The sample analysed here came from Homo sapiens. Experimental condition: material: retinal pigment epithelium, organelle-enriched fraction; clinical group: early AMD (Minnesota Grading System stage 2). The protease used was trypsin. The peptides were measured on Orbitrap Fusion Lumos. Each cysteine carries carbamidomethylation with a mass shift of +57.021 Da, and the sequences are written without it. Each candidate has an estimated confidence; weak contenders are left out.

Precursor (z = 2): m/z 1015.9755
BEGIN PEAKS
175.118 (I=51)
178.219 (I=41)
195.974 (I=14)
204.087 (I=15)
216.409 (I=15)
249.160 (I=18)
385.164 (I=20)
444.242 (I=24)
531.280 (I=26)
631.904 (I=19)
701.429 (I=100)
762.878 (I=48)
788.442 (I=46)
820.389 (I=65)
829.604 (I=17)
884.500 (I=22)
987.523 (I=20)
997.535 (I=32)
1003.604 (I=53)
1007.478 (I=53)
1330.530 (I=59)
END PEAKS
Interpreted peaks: y1 (175.118), y6 (701.429), y12^2+ (762.878), y13^2+ (820.389), b10 (1330.530), a2 (249.160)
Possible peptides:
* YLDDRYEMEDGKVIER (90%)
Theoretical neutral mass: 2029.9415 Da
Precursor error: -2.5 ppm
Organism: Homo sapiens
Neutral mass: 2029.936 Da